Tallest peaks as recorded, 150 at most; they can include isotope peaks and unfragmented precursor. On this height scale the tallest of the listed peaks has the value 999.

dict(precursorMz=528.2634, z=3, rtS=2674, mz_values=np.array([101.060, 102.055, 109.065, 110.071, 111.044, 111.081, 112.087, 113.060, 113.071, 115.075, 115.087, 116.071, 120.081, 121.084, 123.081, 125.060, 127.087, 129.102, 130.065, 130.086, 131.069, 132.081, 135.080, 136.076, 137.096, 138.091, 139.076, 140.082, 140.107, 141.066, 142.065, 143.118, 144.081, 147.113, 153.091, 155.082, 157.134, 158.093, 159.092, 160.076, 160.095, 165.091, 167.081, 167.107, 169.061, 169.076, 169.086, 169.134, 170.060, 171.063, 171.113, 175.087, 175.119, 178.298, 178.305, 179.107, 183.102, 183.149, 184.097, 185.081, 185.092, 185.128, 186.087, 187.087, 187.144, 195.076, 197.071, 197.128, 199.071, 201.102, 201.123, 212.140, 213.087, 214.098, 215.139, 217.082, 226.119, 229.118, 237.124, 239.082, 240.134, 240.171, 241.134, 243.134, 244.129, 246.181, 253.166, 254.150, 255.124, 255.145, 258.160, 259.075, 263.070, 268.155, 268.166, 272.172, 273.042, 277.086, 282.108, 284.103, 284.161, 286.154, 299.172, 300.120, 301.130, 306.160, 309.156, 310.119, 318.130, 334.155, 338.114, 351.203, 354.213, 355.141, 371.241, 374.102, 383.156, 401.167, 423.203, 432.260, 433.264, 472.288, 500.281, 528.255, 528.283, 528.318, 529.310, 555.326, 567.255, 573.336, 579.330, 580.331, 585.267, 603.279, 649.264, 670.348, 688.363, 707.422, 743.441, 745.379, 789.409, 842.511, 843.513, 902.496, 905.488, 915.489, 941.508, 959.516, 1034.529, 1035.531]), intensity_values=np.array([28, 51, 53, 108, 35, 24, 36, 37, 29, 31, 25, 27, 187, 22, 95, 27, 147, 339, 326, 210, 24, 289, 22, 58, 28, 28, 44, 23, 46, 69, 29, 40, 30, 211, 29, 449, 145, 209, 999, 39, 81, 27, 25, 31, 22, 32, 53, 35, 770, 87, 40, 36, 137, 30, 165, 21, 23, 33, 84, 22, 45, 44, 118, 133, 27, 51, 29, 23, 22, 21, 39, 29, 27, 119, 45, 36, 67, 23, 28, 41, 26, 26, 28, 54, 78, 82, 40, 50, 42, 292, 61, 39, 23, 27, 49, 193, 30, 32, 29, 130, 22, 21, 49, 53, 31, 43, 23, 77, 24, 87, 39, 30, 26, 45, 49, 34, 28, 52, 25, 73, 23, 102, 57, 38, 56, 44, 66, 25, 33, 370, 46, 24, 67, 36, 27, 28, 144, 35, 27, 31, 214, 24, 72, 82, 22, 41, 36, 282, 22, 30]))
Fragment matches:
immonium E	102.06
immonium F	120.08
immonium F isotope	121.08
y1-H2O	129.10
y1-NH3	130.09
y1	147.11
immonium W	159.09
immonium W isotope	160.10
y2	246.18
b2-NH3	284.10
internal NAI	299.17
b2	301.13
y5 2+	354.21
b3-NH3	355.14
y3	432.26
y3 isotope	433.26
b9-H2O 2+	567.26
y4	579.33
y4 isotope	580.33
y5	707.42
y7-CH4SO	905.49
y8-CH4SO	1034.53
Plausible peptides:
* WNAIEM(ox)DKFWVK [0.99]
PTMs: oxidation on M6
Calculated monoisotopic mass: 1581.7650 Da
Bonds covered: 6 of 11
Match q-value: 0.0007
Measured neutral mass: 1581.768 Da

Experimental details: The specimen is from Scylla paramamosain. Digestion enzyme: trypsin. Tandem mass spectra were obtained on Orbitrap Fusion Lumos by means of HCD fragmentation.